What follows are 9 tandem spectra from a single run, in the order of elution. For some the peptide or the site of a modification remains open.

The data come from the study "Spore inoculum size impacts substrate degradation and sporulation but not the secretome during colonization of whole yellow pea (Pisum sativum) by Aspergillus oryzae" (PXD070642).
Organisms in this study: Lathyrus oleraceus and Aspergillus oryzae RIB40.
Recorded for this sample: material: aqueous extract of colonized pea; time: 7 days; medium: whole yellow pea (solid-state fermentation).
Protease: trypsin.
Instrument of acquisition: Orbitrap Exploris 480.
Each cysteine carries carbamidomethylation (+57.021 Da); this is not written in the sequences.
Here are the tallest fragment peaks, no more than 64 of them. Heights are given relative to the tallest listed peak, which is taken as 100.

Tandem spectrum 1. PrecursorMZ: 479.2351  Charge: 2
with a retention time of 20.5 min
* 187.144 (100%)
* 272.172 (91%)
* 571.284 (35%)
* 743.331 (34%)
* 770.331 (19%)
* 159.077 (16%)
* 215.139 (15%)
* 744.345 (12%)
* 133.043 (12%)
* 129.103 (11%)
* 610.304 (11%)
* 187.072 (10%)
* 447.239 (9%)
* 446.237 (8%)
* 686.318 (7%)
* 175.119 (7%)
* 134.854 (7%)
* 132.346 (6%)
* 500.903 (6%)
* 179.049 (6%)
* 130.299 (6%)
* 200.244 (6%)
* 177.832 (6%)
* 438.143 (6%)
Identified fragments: {"175.119": "y1", "187.144": "a2", "215.139": "b2", "272.172": "y2", "571.284": "y5", "686.318": "y6", "743.331": "y7"}
Candidate: TIGDPSDPR
Reliability: 0.99

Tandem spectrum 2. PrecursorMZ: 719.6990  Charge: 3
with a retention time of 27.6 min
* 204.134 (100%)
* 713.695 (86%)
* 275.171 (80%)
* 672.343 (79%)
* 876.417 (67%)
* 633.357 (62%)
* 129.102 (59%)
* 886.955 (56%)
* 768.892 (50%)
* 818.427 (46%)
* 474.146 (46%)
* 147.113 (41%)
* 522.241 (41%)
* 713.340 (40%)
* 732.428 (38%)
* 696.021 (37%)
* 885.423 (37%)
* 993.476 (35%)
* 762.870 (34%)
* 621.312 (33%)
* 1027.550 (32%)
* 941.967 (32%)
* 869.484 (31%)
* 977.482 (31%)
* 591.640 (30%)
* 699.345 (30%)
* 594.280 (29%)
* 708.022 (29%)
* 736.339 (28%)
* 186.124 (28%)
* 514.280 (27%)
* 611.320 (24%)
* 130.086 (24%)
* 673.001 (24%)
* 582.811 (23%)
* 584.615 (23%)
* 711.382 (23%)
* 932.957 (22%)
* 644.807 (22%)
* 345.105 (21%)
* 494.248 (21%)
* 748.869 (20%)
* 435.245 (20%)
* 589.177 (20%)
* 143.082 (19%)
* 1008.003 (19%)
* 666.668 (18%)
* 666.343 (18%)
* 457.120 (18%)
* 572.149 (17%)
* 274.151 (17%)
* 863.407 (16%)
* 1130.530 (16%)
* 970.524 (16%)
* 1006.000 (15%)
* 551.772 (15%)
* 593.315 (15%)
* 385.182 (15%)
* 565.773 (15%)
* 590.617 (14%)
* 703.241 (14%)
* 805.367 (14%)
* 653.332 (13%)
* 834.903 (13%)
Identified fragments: {"129.102": "y1-18", "130.086": "y1-17", "143.082": "b2", "147.113": "y1", "186.124": "y2-18", "204.134": "y2", "275.171": "y3", "385.182": "b5", "435.245": "y9(2+)", "494.248": "a6", "514.280": "y11(2+)", "522.241": "b6", "565.773": "b12(2+)", "582.811": "y12(2+)", "593.315": "a7", "594.280": "b13(2+)", "611.320": "y13(2+)", "621.312": "b7", "633.357": "y7", "644.807": "b14(2+)", "653.332": "y20(3+)", "672.343": "y21(3+)", "696.021": "y22(3+)", "711.382": "y15(2+)", "713.340": "b15(2+)", "713.695": "prec-18(3+)", "732.428": "y8", "736.339": "b8", "762.870": "b16(2+)", "768.892": "y16(2+)", "805.367": "b9-18", "818.427": "y17(2+)", "834.903": "b18(2+)", "869.484": "y9", "876.417": "b19-18(2+)", "885.423": "b19(2+)", "886.955": "y18(2+)", "932.957": "b20-18(2+)", "941.967": "b20(2+)", "970.524": "y10", "977.482": "b21(2+)", "993.476": "b11", "1006.000": "b22(2+)", "1008.003": "y21(2+)", "1027.550": "y11", "1130.530": "b12"}
Candidate: AAGGQHVDSIGHGTHVSGTIAGK
Reliability: 0.99

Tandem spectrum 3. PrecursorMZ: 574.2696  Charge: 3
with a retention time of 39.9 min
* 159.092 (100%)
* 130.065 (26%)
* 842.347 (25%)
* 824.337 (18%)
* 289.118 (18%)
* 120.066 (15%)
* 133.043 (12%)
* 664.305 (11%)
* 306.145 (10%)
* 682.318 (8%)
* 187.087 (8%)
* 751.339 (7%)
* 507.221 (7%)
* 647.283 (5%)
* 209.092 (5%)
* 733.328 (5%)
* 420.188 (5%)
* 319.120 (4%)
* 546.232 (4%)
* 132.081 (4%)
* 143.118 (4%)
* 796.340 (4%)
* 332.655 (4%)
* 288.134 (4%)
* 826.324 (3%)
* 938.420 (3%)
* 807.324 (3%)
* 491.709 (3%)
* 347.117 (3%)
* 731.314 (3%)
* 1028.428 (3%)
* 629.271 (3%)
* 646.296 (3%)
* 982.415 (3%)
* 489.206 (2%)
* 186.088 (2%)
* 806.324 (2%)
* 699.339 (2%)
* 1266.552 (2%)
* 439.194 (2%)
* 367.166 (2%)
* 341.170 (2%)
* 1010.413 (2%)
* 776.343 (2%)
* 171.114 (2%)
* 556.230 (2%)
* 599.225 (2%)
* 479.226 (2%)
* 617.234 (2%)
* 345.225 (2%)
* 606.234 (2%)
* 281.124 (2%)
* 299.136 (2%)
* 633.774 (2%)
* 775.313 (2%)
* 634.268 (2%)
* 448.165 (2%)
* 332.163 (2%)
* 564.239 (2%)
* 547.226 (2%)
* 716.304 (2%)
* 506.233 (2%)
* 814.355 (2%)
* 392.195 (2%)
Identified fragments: none
Candidate: none found

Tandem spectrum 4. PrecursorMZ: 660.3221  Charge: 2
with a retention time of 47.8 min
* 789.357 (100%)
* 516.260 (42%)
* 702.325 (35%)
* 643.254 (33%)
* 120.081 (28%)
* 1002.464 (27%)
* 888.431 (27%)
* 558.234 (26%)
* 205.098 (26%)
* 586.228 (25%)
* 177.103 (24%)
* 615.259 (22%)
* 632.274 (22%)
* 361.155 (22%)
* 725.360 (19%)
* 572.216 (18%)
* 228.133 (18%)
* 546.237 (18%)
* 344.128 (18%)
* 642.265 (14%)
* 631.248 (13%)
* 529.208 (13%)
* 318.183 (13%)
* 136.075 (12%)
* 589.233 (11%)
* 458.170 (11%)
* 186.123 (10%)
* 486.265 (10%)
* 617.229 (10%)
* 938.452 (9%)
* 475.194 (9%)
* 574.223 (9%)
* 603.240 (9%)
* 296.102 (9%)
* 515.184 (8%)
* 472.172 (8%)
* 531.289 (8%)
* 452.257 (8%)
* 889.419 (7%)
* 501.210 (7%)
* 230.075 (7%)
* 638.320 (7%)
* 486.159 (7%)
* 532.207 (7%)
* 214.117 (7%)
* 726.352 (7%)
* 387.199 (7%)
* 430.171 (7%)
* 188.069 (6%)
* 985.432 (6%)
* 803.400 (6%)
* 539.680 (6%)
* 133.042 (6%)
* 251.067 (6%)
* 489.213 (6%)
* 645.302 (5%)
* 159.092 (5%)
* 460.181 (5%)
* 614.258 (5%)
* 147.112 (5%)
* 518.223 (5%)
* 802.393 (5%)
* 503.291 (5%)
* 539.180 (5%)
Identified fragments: {"120.081": "Imm-F", "177.103": "a2", "205.098": "b2", "318.183": "b3", "516.260": "y4", "531.289": "b5", "645.302": "y5", "702.325": "y6", "725.360": "y7-64", "789.357": "y7", "888.431": "y8", "985.432": "y9-17", "1002.464": "y9"}
Candidate: GFLNVSGEPRPM(+15.99)
Reliability: 0.90

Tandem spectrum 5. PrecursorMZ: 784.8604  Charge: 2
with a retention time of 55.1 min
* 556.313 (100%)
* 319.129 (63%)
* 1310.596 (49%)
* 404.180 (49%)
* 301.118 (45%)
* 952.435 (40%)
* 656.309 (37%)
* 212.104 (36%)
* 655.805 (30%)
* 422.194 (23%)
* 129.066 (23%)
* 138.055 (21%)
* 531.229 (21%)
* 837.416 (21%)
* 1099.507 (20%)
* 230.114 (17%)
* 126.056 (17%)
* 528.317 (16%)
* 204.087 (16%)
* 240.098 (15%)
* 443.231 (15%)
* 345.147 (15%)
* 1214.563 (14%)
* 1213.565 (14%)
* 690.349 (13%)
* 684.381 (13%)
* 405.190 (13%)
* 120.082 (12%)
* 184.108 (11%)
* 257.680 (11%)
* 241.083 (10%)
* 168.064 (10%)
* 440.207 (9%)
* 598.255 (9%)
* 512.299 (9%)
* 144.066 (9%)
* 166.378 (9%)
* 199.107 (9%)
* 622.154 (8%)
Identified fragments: {"120.082": "Imm-F", "230.114": "a2", "240.098": "b2-18", "241.083": "b2-17", "598.255": "b5-18", "655.805": "y11(2+)", "656.309": "y11(2+) iso1", "690.349": "y6", "837.416": "y7", "952.435": "y8", "1099.507": "y9", "1213.565": "y10", "1214.563": "y10 iso1", "1310.596": "y11"}
Candidate: EQPNFDFEDTVAR with an M+1 precursor
Reliability: 0.99

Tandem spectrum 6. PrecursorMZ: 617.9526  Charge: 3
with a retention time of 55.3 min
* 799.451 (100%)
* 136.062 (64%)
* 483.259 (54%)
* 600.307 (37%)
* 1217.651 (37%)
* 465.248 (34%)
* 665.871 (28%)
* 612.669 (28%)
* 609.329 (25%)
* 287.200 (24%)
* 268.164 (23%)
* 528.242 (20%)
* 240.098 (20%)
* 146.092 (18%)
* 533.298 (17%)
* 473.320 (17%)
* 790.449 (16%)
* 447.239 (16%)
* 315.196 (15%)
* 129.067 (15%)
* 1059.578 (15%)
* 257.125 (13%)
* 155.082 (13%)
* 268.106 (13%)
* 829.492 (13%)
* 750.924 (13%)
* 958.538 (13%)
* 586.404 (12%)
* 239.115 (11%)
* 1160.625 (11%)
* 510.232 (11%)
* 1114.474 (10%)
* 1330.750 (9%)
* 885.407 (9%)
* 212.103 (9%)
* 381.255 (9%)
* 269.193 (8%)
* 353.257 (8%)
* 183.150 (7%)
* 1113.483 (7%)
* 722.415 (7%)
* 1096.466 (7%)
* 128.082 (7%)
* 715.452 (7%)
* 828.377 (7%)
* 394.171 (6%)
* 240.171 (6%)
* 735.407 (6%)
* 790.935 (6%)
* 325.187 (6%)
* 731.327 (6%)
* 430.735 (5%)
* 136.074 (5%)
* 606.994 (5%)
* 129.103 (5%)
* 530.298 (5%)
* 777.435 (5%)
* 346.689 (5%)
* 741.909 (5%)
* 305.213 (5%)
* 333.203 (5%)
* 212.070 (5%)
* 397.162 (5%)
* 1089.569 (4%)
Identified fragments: {"129.103": "y1-18", "136.074": "Imm-Y", "510.232": "b5-18", "528.242": "b5", "731.327": "y5", "828.377": "y6", "885.407": "y7", "1096.466": "y9-17", "1113.483": "y9"}
Candidate: QGLDNPINNGPFCNYK with an M+1 precursor
Reliability: 0.70
Also possible: QGLDNPINN(+0.98)GPFCNYK (prob. 0.10); another sequence or form (prob. 0.20)
Deamidation and a 13C precursor both add about 1 Da.

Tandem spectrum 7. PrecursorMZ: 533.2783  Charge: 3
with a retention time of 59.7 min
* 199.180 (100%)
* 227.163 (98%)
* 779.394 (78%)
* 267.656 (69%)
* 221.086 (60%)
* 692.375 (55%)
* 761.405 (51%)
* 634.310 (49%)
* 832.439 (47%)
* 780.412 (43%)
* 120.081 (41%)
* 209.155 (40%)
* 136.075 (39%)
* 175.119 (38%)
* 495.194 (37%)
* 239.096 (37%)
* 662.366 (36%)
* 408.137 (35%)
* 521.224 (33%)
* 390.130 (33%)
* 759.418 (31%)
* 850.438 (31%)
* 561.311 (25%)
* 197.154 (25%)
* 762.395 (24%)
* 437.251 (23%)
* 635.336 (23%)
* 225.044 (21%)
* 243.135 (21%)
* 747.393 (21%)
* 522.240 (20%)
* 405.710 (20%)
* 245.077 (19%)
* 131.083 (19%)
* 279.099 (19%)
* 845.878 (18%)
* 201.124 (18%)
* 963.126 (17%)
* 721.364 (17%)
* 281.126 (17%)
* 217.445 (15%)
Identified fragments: {"136.075": "Imm-Y", "175.119": "y1", "199.180": "a2", "243.135": "int. LE", "267.656": "y4(2+)", "279.099": "int. YD", "437.251": "y3", "521.224": "int. LEYD", "634.310": "b5", "692.375": "y6", "747.393": "b6", "832.439": "y8-18", "850.438": "y8"}
Candidate: LLEYDIASGTPVYR with an M+1 precursor
Reliability: 0.99

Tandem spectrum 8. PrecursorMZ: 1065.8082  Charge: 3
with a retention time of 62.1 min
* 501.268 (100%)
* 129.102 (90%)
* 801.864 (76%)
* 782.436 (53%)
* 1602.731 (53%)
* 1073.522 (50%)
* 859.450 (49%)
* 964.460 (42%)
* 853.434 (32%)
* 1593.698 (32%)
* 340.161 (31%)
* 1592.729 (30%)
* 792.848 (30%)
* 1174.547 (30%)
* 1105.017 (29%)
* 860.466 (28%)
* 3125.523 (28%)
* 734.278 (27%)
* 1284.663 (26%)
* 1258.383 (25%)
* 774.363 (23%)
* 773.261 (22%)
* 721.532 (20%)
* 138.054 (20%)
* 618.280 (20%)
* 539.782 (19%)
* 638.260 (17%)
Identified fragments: {"129.102": "y1-18", "340.161": "int. PNQ", "792.848": "y14-18(2+)", "801.864": "y14(2+)", "853.434": "y7", "859.450": "b7", "1073.522": "y9", "1174.547": "y10", "1592.729": "b13", "1602.731": "y14"}
Candidate: LKPNQMFPYDDQDPDDTTGYTVDEYVK with an M+1 precursor
Reliability: 0.55
Also possible: another sequence or form (prob. 0.45)

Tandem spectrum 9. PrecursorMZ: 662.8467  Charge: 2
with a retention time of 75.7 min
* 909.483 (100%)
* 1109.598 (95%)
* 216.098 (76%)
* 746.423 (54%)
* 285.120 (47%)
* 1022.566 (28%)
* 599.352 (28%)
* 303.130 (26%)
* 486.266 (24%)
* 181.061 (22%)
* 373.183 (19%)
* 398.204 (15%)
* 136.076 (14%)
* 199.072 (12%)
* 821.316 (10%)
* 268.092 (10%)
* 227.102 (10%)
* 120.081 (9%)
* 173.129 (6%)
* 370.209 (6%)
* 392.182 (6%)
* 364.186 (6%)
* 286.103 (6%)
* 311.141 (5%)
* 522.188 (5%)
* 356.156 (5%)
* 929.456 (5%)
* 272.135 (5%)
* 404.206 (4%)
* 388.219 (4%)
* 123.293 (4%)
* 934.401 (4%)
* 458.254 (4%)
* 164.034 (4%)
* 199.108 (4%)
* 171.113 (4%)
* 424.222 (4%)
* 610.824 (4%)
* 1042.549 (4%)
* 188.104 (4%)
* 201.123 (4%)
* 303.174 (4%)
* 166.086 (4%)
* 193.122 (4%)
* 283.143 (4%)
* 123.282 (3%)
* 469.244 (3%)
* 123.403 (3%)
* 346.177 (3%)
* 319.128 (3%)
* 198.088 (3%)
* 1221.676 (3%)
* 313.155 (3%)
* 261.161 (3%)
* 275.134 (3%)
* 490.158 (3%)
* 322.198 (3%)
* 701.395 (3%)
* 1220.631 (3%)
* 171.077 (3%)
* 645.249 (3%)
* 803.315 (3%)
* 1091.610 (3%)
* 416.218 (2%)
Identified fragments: {"120.081": "Imm-F", "136.076": "Imm-Y", "173.129": "int. SI-28", "188.104": "a2", "198.088": "b2-18", "199.072": "b2-17", "201.123": "int. SI", "216.098": "b2", "261.161": "int. FL", "272.135": "y2", "275.134": "a3", "283.143": "int. YF-28", "285.120": "b3-18", "286.103": "b3-17", "303.130": "b3", "311.141": "int. YF", "346.177": "int. SIY-18", "356.156": "y3-17", "364.186": "int. SIY", "373.183": "y3", "388.219": "a4", "398.204": "b4-18", "416.218": "b4", "424.222": "int. IYF", "469.244": "y4-17", "486.266": "y4", "599.352": "y5", "610.824": "y10-17(2+)", "746.423": "y6", "909.483": "y7", "1022.566": "y8", "1109.598": "y9", "1220.631": "y10-17"}
Candidate: SQSIYFLLTD(-18.01)R
Reliability: 0.80
Also possible: SQSIYFLLT(-18.01)DR (prob. 0.05); another sequence or form (prob. 0.15)
Positional isomers that this scan does not fully resolve.